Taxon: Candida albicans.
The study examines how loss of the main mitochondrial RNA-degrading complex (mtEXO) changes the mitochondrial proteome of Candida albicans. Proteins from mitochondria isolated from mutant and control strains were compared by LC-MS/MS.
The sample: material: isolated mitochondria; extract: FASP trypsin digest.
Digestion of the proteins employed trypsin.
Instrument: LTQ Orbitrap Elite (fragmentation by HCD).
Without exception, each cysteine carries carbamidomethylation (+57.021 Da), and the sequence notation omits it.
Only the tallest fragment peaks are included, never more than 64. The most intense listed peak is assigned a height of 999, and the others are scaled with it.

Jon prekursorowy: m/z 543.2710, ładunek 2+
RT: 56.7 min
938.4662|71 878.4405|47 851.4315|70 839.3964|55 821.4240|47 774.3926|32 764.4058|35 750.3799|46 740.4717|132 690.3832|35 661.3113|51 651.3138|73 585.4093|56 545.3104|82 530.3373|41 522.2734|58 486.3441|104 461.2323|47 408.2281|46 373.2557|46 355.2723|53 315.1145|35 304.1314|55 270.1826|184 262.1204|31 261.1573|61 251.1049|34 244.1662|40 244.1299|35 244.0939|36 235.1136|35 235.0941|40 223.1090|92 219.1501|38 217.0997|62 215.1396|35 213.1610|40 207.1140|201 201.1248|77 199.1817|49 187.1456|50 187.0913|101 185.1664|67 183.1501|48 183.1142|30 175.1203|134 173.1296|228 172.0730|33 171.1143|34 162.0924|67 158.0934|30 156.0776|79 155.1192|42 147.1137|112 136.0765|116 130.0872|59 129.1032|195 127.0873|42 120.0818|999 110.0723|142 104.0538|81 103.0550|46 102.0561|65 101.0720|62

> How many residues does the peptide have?
Peptide length = 9 residues.

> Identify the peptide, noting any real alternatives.
FSSIENFNK (prob. 99%)

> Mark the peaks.
120.08  F immonium
207.11  a2
129.10  y1-H2O
147.11  y1
651.31  y5
938.47  y8
851.43  y7
102.06  E immonium
217.10  b2-H2O
261.16  y2
130.09  y1-NH3
522.27  y4
304.13  b3-H2O
408.23  y3
244.13  y2-NH3
764.41  y6

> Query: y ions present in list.
y1, y2, y3, y4, y5, y6, y7 and y8.